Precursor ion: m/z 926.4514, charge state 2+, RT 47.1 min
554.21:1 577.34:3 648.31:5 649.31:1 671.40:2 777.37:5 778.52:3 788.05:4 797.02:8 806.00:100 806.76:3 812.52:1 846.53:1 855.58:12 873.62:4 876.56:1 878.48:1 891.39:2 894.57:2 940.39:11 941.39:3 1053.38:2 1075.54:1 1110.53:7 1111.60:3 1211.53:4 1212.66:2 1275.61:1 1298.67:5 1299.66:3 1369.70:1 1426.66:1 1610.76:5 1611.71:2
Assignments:
* 577.34 = y4+
* 648.31 = y5+ +A
* 777.37 = y6+ +E
* 940.39 = y7+ +Y
* 1110.53 = y9+ +GI
* 1211.53 = y10+ +T
* 1298.67 = y11+ +S
* 1610.76 = y15+
* 806.00 = y15++
* 855.58 = y16++ +V
* 1075.54 = b12+
* 1275.61 = b14+ +EA
* 797.02 = y15-H2O++
* 894.57 = b11-H2O+
* 649.31 = y5+ isotope
* 778.52 = y6+ isotope
* 941.39 = y7+ isotope
* 1111.60 = y9+ isotope
* 1212.66 = y10+ isotope
* 1299.66 = y11+ isotope
* 1611.71 = y15+ isotope
Putative IDs: {"AAVPSGASTGIYEAC[Carbamidomethyl]ELR": "99%"}
Modifications: carbamidomethylation on C15; Elemental formula: C78H126N22O28S; Calculated monoisotopic mass: 1850.8833 Da; Mass error: +2.7 ppm; Intensity explained: 88%; Backbone bonds with an ion: 9 of 17

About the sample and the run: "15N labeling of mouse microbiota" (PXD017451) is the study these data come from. Recorded for this sample: organism: Mus musculus gut microbiota; material: stool; treatment: 15N-labelled diet; mixture: labelled sample plus unlabelled day 0 reference. The proteins were cleaved with trypsin. The fragmentation method was CID, and the measurements were made on LTQ Orbitrap Elite. Fragment m/z values are accurate only to about 0.5.